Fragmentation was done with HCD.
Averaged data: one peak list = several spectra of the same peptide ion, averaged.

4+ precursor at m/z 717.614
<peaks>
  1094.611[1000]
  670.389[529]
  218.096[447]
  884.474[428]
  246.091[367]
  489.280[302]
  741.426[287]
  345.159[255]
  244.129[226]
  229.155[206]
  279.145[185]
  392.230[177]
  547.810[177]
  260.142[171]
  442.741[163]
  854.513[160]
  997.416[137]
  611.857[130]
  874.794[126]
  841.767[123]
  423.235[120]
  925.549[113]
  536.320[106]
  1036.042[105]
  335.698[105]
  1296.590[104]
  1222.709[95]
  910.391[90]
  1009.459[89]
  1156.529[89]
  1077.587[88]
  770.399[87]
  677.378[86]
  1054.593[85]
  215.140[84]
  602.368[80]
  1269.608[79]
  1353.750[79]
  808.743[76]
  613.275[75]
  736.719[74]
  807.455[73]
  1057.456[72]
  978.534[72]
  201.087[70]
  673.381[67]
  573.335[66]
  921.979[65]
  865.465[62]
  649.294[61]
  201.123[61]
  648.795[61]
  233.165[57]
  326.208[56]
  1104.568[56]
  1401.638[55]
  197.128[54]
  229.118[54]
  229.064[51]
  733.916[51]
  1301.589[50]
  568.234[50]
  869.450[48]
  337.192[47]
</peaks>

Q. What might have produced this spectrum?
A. NMVVDTHDINDFIMKPLPNHLFTR
Reliability: 99%
Other contenders: none found

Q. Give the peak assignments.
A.
ion	m/z
int(DI-CO)	201.123
a(2)+	218.096
b(2)-NH3+	229.064
int(DI)	229.118
b(2)+	246.091
int(MK)	260.142
y(5)++	337.192
b(3)+	345.159
y(3)+	423.235
y(7)++	442.741
y(4)+	536.320
y(9)++	547.810
y(10)++	611.857
y(5)+	673.381
y(11)++	677.378
y(12)++	733.916
y(18)+++	736.719
y(19)+++	770.399
y(13)++	807.455
y(20)+++	808.743
y(21)+++	841.767
y(22)+++	874.794
y(7)+	884.474
y(15)++	921.979
y(16)++	978.534
y(17)++	1036.042
y(9)-NH3+	1077.587
y(9)+	1094.611
y(18)++	1104.568
y(10)+	1222.709
y(11)+	1353.750

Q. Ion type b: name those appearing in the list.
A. b2 and b3.

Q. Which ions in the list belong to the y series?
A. y3, y4, y5, y7, y9, y10, y11, y12, y13, y15, y16, y17, y18, y19, y20, y21 and y22.

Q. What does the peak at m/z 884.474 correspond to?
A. The m/z 884.474 peak is y(7)+, meaning the last 7 residues (PNHLFTR), charge 1+.